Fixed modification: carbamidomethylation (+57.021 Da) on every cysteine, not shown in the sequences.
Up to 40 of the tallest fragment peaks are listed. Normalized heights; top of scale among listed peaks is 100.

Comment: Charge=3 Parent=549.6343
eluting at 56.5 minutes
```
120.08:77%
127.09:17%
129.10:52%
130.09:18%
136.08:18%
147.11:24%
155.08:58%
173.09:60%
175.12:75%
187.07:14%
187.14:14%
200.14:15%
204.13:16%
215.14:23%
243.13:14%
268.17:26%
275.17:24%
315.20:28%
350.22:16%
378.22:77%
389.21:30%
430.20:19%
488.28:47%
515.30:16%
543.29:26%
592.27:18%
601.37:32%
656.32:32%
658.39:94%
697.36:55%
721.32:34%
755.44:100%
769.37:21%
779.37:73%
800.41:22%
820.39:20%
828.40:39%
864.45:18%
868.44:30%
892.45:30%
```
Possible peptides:
1. LVHGEADGLPGLVVDR, probability 99%
Modifications: none | Calculated mass: 1645.8788 Da | Bond coverage: 8 of 15 | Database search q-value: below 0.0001 | Protein match: RlmI-like PUA domain-containing protein (MXAN_5568, Q1D0W6) | Position in protein: 96-111
Assigned peaks:
internal-PG-CO	127.09
internal-PG	155.08
y1	175.12
internal-GE	187.07
internal-GLP	268.17
b3	350.22
y7^2	378.22
y3	389.21
y4	488.28
y5	601.37
y6	658.39
y7	755.44
b8	779.37
a9	864.45
b9	892.45
Further peaks fit a co-eluting peptide: GRSELPGMVEDAMAGK (3+), giving y1 147.11, y2 204.13, y3 275.17, b4 430.20, b5 543.29, y6 592.27, b7 697.36, y7 721.32, y8 820.39, b8 828.40

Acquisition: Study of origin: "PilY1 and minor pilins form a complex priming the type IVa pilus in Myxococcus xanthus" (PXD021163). Taxon: Myxococcus xanthus DK 1622. Digestion protease: trypsin. Spectrometer: Q Exactive.